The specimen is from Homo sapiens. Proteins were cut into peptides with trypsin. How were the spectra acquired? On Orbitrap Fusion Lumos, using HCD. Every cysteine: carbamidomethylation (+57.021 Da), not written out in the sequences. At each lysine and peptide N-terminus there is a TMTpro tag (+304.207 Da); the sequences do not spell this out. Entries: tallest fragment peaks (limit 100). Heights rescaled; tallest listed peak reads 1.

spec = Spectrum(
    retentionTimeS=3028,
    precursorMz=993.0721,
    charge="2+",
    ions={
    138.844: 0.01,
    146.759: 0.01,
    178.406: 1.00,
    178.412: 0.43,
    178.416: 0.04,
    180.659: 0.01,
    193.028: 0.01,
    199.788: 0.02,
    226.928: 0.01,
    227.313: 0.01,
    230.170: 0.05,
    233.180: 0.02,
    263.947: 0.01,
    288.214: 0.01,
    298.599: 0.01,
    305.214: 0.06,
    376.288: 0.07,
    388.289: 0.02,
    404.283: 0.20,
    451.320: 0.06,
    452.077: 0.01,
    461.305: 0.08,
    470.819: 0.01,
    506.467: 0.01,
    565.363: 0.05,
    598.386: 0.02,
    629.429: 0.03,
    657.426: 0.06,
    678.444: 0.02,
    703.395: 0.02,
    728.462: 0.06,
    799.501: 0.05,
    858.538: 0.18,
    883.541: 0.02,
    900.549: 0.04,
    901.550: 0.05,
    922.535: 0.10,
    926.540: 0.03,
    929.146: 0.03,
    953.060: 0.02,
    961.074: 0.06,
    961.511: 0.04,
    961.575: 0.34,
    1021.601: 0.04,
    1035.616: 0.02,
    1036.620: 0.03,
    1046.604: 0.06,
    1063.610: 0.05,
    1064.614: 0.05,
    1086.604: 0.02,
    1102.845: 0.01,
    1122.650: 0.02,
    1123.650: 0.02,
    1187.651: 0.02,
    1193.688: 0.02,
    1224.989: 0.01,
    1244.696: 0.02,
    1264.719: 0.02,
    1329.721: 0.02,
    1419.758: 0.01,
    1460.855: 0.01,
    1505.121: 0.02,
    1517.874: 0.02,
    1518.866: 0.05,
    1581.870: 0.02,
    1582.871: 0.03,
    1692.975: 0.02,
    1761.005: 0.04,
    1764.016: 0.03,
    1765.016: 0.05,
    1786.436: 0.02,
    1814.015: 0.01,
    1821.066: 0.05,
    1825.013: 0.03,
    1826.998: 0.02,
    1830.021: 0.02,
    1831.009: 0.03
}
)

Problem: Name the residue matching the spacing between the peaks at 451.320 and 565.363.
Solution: Between the peaks lies a gap of 114.043, matching asparagine (N), for which the residue mass is 114.043.

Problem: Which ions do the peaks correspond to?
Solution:
mz,ion
404.283,b1
858.538,y5-CH4SO
922.535,y5
461.305,b2
376.288,a1
451.320,y1
657.426,b4
961.074,p-CH4SO^2
728.462,b5
305.214,tag ion
1064.614,b8 iso1
1063.610,b8
799.501,b6
565.363,y2
1021.601,y6-CH4SO
900.549,b7
1582.871,y12 iso1
629.429,a4
678.444,y3
1517.874,y12-CH4SO
1193.688,y8-CH4SO
1264.719,y9-CH4SO
1035.616,a8
1581.870,y12
1122.650,y7-CH4SO

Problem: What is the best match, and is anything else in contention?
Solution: VGPVAATYPM[Oxidation]LNK
How sure: 0.99
Close rivals: none found

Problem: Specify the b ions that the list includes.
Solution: b1, b2, b4, b5, b6, b7 and b8.

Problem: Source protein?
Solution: Inositol-3-phosphate synthase 1 (ISYNA1, Q9NPH2), residues 518 to 530.

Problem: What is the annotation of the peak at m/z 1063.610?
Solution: The peak at m/z 1063.610 belongs to b8, i.e. the first 8 residues (VGPVAATY), charge 1+.